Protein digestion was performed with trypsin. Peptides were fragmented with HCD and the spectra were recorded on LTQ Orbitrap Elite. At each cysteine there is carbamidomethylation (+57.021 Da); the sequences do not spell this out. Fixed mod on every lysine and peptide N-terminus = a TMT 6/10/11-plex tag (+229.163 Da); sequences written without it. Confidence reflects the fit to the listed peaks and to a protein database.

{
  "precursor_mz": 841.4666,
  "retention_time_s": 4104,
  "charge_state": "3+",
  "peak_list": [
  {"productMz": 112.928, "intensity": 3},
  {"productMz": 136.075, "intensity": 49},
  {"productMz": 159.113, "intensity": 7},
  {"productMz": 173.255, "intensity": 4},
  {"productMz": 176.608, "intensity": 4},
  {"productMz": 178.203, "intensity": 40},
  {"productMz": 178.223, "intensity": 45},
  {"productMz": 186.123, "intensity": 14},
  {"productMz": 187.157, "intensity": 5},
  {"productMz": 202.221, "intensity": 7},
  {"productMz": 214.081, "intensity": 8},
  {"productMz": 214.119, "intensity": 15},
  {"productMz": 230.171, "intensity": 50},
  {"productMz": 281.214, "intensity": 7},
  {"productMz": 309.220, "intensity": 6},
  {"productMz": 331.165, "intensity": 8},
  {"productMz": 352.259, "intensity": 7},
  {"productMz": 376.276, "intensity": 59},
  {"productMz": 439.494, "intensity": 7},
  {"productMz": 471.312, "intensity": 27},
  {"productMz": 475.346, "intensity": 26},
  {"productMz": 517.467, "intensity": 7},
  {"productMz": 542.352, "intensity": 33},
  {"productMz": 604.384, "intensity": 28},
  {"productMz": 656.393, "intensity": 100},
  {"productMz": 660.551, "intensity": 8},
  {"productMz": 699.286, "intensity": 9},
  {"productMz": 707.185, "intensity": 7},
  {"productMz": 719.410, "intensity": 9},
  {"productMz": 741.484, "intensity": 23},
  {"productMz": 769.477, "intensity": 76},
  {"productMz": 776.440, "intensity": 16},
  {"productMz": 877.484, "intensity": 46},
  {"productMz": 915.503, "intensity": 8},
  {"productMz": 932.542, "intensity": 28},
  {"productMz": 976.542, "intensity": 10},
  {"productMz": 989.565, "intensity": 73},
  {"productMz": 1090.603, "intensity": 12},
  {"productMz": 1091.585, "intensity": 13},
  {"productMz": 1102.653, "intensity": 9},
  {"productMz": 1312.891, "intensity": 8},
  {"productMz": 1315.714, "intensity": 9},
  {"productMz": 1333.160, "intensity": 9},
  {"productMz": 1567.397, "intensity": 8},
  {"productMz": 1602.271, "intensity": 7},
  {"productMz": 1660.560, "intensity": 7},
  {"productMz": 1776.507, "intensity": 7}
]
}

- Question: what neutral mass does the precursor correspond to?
  Applying (m/z − 1.00728) × 3 yields 2521.378 Da.

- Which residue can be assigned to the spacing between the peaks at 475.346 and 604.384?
  gap=129.038; residue=glutamate (E); residue mass=129.043

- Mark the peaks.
  656.393: b5 | 769.477: b6 | 989.565: b8 | 376.276: y1 | 230.171: cleaved tag | 136.075: Imm-Y | 877.484: y6 | 542.352: b4 | 932.542: b7 | 604.384: y3 | 471.312: b3 | 475.346: y2 | 741.484: a6 | 776.440: y5 | 214.119: internal-VN | 186.123: internal-VN-CO | 1090.603: y8 | 976.542: y7 | 1102.653: b9 | 1315.714: b12-H2O | 719.410: y4 | 915.503: b7-NH3

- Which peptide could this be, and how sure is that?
  AGLANLYGISGSVNVTGDEVK, probability 99%

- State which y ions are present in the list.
  y1, y2, y3, y4, y5, y6, y7 and y8.

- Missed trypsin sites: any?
  There are none.